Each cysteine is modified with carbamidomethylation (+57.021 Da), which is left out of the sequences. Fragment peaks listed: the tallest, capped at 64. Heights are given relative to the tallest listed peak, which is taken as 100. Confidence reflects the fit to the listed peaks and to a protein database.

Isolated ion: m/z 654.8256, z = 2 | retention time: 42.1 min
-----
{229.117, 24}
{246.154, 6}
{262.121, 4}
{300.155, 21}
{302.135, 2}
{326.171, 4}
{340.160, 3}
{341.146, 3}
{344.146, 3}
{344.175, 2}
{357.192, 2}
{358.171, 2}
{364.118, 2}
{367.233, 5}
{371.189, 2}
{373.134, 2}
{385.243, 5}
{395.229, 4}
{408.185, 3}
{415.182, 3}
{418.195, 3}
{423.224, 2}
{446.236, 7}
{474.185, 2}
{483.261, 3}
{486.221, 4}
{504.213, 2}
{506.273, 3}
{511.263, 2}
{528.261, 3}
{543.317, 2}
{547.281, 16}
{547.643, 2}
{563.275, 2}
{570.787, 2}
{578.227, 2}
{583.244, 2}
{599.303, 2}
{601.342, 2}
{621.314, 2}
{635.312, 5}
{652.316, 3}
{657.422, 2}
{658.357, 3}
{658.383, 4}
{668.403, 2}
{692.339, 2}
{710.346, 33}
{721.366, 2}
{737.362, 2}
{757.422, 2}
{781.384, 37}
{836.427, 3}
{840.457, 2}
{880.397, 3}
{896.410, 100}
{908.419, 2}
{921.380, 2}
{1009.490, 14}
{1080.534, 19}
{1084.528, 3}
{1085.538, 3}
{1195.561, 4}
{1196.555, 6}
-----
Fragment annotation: 246.15 = y2, 446.24 = y4, 547.28 = y5, 710.35 = y6, 781.38 = y7, 896.41 = y8, 1009.49 = y9, 1080.53 = y10, 1195.56 = y11, 229.12 = b2, 300.16 = b3, 528.26 = b5, 599.30 = b6, 357.19 = y3-H2O, 358.17 = y3-NH3, 692.34 = y6-H2O, 395.23 = b4-H2O, 302.14 = internal TAE, 415.18 = internal DAID, 1196.56 = y11 isotope
Interpretation: LDAIDAYTAEAR [0.99]
Precursor error: +0.7 ppm
Cleavages seen: 9 of 11
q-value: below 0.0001
Observed mass: 1307.637 Da
Residues whose order the peaks leave open: A9-E10, A11-R12

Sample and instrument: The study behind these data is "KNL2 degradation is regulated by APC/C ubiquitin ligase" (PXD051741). The sample derives from Arabidopsis thaliana. Conditions of this sample: extract: IgG bead affinity purification, in-gel tryptic digest. Proteins were subjected to digestion with trypsin. Instrument for these spectra: maXis.